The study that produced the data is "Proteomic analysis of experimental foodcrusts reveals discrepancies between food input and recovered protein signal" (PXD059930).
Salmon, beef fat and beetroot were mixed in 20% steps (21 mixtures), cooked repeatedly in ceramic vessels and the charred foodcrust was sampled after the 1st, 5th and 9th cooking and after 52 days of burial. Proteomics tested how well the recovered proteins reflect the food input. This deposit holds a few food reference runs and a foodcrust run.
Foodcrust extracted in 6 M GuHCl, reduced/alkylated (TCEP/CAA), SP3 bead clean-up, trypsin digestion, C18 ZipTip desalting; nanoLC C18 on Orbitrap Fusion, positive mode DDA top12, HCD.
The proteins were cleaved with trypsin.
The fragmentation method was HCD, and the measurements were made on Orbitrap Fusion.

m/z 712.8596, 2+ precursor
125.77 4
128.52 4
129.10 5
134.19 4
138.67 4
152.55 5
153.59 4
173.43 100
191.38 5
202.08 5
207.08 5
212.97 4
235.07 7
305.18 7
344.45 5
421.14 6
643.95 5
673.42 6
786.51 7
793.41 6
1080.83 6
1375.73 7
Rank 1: M[Oxidation]SADAM[Oxidation]LAALLGTK
Chance of being right: 90%
Modified residues: oxidation on M1 and oxidation on M6 | Elemental formula: C59H105N15O21S2 | Monoisotopic mass: 1423.7051 Da | Precursor error: -0.3 ppm | Cleavages seen: 5 of 13 | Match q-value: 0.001 | Protein match: Fast myotomal muscle troponin-I (LOC100136569, O13093) | Residues: 111-124 | Protein's organism: Salmo salar | Measured neutral mass: 1423.705 Da | Order taken from the database: M1-S2, A3-D4, A5-M6, A8-L11, G12-K14
Peaks accounted for: {"305.18": "y3+", "673.42": "y7+", "786.51": "y8+", "235.07": "b2+", "421.14": "b4+", "129.10": "y1-H2O+", "207.08": "a2+"}